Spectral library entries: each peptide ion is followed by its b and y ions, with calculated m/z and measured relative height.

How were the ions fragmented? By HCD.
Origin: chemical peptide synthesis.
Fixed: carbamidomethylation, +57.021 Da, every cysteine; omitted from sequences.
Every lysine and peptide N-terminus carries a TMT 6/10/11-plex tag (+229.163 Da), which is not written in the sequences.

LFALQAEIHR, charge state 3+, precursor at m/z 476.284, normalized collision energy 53
156.593 = 2 y2²⁺, 175.119 = 38 y1, 312.178 = 11 y2, 343.254 = 100 b1, 425.262 = 7 y3
490.323 = 76 b2, 554.305 = 4 y4, 561.360 = 32 b3, 625.342 = 4 y5, 674.444 = 3 b4

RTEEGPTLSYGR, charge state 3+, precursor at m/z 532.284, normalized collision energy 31
175.119 = 35 y1, 193.639 = 7 b1²⁺, 232.140 = 7 y2, 244.163 = 7 b2²⁺, 298.164 = 2 y5²⁺
308.684 = 45 b3²⁺, 373.206 = 88 b4²⁺, 386.271 = 2 b1, 395.204 = 21 y3, 397.214 = 39 y7²⁺
401.716 = 49 b5²⁺, 425.725 = 3 y8²⁺, 450.243 = 17 b6²⁺, 482.236 = 92 y4, 500.767 = 66 b7²⁺
557.309 = 62 b8²⁺, 595.320 = 62 y5, 600.825 = 100 b9²⁺, 682.356 = 31 b10²⁺, 696.367 = 44 y6
710.867 = 57 b11²⁺, 745.404 = 8 b4, 793.420 = 35 y7, 802.426 = 11 b5, 850.442 = 58 y8
979.484 = 20 y9, 1000.526 = 3 b7, 1108.527 = 6 y10

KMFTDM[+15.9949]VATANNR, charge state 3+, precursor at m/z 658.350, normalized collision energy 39
175.119 = 19 y1, 289.162 = 3 y2, 294.218 = 12 b1²⁺, 359.738 = 13 b2²⁺, 403.205 = 3 y3
433.272 = 13 b3²⁺, 474.242 = 15 y4, 483.796 = 8 b4²⁺, 541.309 = 100 b5²⁺, 575.290 = 12 y5
587.428 = 5 b1, 614.827 = 9 b6²⁺, 646.327 = 23 y6, 664.361 = 4 b7²⁺, 699.880 = 2 b8²⁺
745.395 = 12 y7, 750.404 = 1 b9²⁺, 865.537 = 1 b3, 892.431 = 1 y8, 1081.612 = 2 b5

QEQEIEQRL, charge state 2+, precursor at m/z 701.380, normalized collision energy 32
132.102 = 2 y1, 288.203 = 6 y2, 358.229 = 34 b1, 416.262 = 100 y3, 487.271 = 32 b2
545.304 = 9 y4, 615.330 = 18 b3, 635.833 = 54 b8²⁺, 658.388 = 29 y5, 744.373 = 65 b4
787.431 = 8 y6, 857.457 = 44 b5, 915.489 = 20 y7, 986.499 = 77 b6, 1044.532 = 20 y8
1114.558 = 9 b7